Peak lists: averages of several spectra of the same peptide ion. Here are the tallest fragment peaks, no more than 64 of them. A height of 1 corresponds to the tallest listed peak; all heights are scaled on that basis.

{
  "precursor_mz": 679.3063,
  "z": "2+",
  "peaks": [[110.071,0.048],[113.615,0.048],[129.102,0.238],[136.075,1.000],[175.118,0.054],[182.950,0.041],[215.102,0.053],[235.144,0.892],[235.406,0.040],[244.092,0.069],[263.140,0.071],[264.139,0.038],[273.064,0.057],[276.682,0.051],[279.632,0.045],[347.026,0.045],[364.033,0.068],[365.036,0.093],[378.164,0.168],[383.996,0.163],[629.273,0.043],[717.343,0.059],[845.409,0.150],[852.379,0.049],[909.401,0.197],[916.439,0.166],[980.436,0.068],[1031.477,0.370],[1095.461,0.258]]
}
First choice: YVDAGAETM[Oxidation]TQR
Reliability: 90%
Modifications: oxidation on M9; Elemental formula: C55H88N16O22S; Theoretical neutral mass: 1356.5980 Da; Backbone bonds with an ion: 5 of 11; Organism: Mus musculus
Peak labels: 175.118 (y1), 852.379 (y7), 909.401 (y8), 980.436 (y9), 1095.461 (y10), 263.140 (b2), 378.164 (b3), 717.343 (y6-64), 845.409 (y8-64), 916.439 (y9-64), 1031.477 (y10-64), 235.144 (a2), 215.102 (internal VD), 244.092 (internal DAG), 136.075 (imm. Y)

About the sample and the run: The biological material was derived from Mus musculus. Method used for fragmentation: HCD.